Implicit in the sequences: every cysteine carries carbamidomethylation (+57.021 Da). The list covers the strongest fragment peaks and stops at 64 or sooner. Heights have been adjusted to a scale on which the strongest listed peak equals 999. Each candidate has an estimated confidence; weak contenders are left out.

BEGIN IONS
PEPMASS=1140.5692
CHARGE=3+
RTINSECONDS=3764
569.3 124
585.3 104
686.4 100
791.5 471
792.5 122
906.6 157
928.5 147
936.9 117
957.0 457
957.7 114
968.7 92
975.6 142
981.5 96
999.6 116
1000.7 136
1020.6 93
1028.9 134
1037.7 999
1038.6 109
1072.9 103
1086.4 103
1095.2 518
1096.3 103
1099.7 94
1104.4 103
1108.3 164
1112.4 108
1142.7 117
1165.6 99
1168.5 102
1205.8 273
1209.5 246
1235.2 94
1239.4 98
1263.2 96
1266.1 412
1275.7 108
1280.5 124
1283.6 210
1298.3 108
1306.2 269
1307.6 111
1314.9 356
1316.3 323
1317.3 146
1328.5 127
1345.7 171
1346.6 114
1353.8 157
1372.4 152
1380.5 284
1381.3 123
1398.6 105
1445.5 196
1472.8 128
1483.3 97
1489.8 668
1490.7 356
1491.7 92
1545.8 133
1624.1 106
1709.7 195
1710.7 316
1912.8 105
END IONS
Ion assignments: y6 at 791.5; y6 M+1 at 792.5; y7 at 906.6; b17-H2O++ at 957.0; a9 at 975.6; y16++ at 981.5; y17++ at 1037.7; y18++ at 1095.2; b19++ at 1108.3; b20-H2O++ at 1142.7; y10 at 1205.8; y20++ at 1209.5; y21++ at 1266.1; b23++ at 1314.9; y22++ at 1316.3; y23++ at 1380.5; y12 at 1489.8; y12 M+1 at 1490.7; y26++ at 1545.8
Call: Q(+0.98)TVEAMKTILDDLRAEDHFSVIDFNQNIR
Probability correct: 0.20
Alternative assignments: QTVEAMKTILDDLRAEDHFSVIDFN(+0.98)QNIR 0.05; something unlisted 0.75
Same sequence; the site is what is uncertain.
Precursor neutral mass: 3418.686 Da

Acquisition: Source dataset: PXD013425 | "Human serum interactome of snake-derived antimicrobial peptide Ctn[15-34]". The material is from Homo sapiens. The sample was digested using trypsin. For these measurements the instrument was LTQ Orbitrap Velos and fragmentation was done by CID. MS2 resolution: low (0.5 m/z tolerance).